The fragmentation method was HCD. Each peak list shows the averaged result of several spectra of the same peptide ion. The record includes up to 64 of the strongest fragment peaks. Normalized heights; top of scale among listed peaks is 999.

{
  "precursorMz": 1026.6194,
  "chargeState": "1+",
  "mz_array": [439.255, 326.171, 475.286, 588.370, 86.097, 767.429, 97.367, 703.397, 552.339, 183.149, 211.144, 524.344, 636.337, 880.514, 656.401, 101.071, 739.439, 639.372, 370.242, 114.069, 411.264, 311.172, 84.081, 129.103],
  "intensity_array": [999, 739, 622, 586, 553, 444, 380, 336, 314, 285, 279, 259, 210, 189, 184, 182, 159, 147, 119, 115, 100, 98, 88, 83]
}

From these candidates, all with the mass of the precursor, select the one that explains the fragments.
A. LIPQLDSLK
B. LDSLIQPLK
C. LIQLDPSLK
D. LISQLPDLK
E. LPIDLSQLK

Select E (LPIDLSQLK).

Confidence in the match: 0.99
Fragment assignments: imm. K-NH3 84.08 | imm. L/I 86.10 | imm. Q 101.07 | y(1)-H2O 129.10 | a(2) 183.15 | b(2) 211.14 | internal-PID 326.17 | y(3)-H2O 370.24 | a(4) 411.26 | b(4) 439.26 | y(4) 475.29 | a(5) 524.34 | b(5) 552.34 | y(5) 588.37 | b(6) 639.37 | y(6) 703.40 | a(7) 739.44 | b(7) 767.43 | b(8) 880.51